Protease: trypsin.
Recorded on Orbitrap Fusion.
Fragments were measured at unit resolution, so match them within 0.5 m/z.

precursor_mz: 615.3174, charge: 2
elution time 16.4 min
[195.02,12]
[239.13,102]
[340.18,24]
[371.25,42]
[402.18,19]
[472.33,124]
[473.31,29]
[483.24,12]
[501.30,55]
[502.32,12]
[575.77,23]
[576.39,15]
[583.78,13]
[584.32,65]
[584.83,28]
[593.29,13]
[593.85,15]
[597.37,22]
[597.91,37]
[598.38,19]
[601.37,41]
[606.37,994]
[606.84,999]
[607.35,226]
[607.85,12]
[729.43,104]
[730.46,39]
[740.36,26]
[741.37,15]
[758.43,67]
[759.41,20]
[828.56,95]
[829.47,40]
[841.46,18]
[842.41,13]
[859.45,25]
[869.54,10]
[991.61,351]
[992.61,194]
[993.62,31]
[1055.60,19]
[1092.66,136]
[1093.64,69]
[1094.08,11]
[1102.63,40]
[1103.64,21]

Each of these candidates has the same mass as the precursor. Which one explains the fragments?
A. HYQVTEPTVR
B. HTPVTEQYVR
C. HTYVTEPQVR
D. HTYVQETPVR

Option D.

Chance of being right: 0.99
Peak annotations: precursor-H2O++ at 606.37, y8 at 991.61, y8 M+1 at 992.61, y9 at 1092.66, y4 at 472.33, y6 at 729.43, b2 at 239.13, y7 at 828.56, y9 M+1 at 1093.64, b6 at 758.43, y5-NH3 at 584.32, b4 at 501.30, y3 at 371.25, y7 M+1 at 829.47, b6-H2O at 740.36, b7 at 859.45, b6 M+1 at 759.41, b3 at 402.18, b9 at 1055.60, b7-H2O at 841.46, b4 M+1 at 502.32, b4-H2O at 483.24